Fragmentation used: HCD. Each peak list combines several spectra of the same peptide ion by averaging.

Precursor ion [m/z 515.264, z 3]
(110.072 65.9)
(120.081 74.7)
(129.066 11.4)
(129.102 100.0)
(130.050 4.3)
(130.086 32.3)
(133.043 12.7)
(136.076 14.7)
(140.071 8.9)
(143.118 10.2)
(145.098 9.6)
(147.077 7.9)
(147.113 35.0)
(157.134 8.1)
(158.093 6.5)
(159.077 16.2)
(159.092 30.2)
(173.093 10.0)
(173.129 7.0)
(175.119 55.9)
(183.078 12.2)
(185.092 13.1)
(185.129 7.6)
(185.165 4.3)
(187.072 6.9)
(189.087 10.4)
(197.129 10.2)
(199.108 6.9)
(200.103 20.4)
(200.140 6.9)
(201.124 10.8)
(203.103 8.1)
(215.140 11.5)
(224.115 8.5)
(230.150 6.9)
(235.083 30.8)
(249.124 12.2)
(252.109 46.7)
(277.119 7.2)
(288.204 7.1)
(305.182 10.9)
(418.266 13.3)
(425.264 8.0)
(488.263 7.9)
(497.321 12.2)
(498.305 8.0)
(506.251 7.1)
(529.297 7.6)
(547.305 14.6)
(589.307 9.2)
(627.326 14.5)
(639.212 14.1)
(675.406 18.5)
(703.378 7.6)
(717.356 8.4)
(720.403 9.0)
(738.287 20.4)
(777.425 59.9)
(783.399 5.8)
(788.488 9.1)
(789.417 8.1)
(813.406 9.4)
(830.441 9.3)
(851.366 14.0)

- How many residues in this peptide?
  13 residues in total.

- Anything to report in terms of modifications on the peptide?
  Yes, the peptide carries carbamidomethylation on C3.

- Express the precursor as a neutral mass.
  Neutral mass = 3 × (m/z − 1.00728) = 1542.770 Da.

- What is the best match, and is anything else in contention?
  ETC[Carbamidomethyl]HEVLKELGTK, probability 0.99

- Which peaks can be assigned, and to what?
  110.072	H immonium
129.102	y1-H2O
130.086	y1-NH3
133.043	C(cam) immonium
147.113	y1
201.124	y4-NH3(2+)
203.103	a2
230.150	y2-H2O
305.182	y3
418.266	y4
529.297	y5-H2O
547.305	y5
675.406	y6
738.287	b6-H2O
788.488	y7
851.366	b7-H2O

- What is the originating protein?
  Citrate synthase (gltA, P0ABH7), residues 321 to 333.

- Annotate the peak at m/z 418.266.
  Assignment for m/z 418.266: y4, i.e. the last 4 residues (LGTK), charge 1+.